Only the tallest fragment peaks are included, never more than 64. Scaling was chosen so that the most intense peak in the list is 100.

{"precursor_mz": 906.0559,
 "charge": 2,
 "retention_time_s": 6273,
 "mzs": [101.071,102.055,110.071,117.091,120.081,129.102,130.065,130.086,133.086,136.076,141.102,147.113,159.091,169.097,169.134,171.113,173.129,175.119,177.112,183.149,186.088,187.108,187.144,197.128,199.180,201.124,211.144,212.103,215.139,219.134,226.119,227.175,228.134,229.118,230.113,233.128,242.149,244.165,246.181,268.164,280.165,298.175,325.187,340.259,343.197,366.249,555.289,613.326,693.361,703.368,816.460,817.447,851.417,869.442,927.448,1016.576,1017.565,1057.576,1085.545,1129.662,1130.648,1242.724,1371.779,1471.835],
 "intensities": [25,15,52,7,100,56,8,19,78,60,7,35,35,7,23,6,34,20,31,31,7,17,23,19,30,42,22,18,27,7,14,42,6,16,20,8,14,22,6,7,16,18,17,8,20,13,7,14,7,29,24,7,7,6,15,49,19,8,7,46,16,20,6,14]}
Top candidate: ILITQILSILSAQELR (confidence 0.99)
Calculated mass: 1810.0928 Da
Precursor error: +2.5 ppm
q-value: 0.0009
Protein match: Rough deal (rod, Q9V9W7)
Residues: 1414-1429
Protein's organism: Drosophila melanogaster
Observed mass: 1810.097 Da
Assignments: immonium Q 101.071; immonium E 102.055; y1 175.119; a2 199.180; b2 227.175; int(ITQ-H2O) 325.187; b3 340.259; int(ITQ) 343.197; y6 703.368; y7 816.460; y9 1016.576; y10 1129.662; y11 1242.724; y13 1471.835

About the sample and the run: Derived from Drosophila melanogaster. Enzyme used for proteolysis: trypsin. Measured on Q Exactive (HCD).